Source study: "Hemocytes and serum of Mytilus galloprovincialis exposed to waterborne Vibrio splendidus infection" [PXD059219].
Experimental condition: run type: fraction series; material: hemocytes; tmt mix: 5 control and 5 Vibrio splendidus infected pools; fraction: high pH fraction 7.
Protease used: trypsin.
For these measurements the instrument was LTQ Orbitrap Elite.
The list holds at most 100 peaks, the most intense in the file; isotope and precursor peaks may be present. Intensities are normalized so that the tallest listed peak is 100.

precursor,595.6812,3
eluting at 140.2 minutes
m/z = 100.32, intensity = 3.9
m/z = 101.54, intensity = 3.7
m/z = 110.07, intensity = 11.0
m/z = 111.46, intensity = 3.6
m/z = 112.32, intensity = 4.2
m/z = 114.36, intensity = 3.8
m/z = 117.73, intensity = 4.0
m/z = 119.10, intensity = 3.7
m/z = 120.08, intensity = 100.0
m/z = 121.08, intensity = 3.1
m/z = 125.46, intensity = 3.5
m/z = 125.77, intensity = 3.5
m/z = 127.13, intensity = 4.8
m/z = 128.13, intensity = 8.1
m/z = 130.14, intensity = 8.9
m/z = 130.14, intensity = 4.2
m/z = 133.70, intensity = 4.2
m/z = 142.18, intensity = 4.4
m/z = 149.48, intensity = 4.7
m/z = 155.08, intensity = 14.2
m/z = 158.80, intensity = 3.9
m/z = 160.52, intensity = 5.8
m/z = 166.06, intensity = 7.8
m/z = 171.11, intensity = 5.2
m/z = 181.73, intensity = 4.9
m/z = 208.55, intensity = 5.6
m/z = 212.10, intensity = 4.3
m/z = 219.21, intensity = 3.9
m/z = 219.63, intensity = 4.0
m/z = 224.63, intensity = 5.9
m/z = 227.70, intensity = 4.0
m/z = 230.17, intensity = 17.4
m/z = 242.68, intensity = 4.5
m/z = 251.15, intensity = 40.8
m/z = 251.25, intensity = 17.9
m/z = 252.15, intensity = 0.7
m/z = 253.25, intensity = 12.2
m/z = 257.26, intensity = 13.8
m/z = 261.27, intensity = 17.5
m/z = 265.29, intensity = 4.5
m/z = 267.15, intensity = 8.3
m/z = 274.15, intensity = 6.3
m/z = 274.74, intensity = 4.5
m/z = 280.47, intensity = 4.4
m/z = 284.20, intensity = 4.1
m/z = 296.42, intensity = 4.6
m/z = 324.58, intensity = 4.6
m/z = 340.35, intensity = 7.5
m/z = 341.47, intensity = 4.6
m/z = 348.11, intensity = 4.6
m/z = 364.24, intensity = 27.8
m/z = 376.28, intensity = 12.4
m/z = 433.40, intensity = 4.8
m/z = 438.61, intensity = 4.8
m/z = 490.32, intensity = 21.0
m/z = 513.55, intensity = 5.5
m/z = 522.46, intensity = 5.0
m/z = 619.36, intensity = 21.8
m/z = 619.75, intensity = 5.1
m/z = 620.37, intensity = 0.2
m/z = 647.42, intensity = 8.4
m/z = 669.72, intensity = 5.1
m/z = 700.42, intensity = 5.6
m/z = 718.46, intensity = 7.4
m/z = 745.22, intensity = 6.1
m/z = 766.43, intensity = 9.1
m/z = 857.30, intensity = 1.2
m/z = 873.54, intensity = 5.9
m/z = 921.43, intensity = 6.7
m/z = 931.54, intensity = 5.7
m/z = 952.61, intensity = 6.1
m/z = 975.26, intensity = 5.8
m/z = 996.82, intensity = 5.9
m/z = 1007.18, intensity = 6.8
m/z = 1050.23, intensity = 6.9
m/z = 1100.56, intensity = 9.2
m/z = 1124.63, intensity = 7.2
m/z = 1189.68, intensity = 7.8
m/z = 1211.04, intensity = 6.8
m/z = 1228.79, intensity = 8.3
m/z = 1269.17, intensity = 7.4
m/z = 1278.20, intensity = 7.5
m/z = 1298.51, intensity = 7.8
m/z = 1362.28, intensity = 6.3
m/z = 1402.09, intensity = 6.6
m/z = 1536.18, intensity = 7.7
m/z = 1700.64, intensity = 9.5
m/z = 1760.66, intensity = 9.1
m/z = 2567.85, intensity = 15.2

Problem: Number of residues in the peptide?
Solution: It contains 14 residues.

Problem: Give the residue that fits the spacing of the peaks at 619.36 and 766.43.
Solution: They sit 147.07 apart, and that matches phenylalanine (F) (residue mass 147.07).

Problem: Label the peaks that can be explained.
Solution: Imm-H = 110.07, Imm-F = 120.08, Imm-F isotope = 121.08, reporter = 127.13, reporter = 128.13, reporter = 130.14, reporter = 130.14, cleaved tag = 230.17, b2+ = 251.15, b2+ isotope = 252.15, LLG internal = 284.20, b3+ = 364.24, y1+ = 376.28, y2+ = 490.32, y3+ = 619.36, y3+ isotope = 620.37, b6+ = 647.42, b7+ = 718.46, y4+ = 766.43

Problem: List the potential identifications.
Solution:
* LHILLGAPGFFENK[TMT6plex], 99%

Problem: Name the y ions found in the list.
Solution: y1, y2, y3 and y4.

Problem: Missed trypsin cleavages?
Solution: It has none.

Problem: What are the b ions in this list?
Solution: b2, b3, b6 and b7.

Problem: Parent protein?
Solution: Integrin alpha 8 (MGAL_10B061262, A0A8B6HS10), residues 202 to 215.